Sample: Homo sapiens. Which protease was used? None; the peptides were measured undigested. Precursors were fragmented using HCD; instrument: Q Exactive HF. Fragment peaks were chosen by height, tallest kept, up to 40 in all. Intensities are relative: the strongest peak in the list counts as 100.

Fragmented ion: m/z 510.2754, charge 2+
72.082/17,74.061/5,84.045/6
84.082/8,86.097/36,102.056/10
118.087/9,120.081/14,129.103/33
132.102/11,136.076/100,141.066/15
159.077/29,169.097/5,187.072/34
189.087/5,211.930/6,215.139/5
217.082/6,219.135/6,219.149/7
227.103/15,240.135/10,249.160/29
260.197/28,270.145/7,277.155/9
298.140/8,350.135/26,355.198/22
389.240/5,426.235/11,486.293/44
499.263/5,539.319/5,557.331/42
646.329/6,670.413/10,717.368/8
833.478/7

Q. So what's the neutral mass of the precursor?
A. The calculation (m/z − 1.00728) × 2 returns 1018.536 Da.

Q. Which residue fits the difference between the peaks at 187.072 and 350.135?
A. With a residue mass of 163.063, tyrosine (Y) matches the gap of 163.063.

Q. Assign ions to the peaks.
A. 132.102: y(1) +I; 260.197: y(2) +K; 389.240: y(3) +E; 486.293: y(4) +P; 557.331: y(5) +A; 670.413: y(6) +I; 833.478: y(7) +Y; 187.072: b(2) +GE; 350.135: b(3) +Y; 539.319: y(5)-H2O; 159.077: a(2); 169.097: internal AP; 227.103: internal PE; 249.160: internal YI-CO; 277.155: internal YI; 298.140: internal APE; 355.198: internal PEK; 426.235: internal APEK; 84.045: imm(E-H2O); 84.082: imm(K-NH3); 86.097: imm(L/I); 102.056: imm(E); 136.076: imm(Y)

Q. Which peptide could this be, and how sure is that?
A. GEYIAPEKI
Confidence: high, 99%

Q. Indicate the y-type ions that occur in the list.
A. y1, y2, y3, y4, y5, y6 and y7.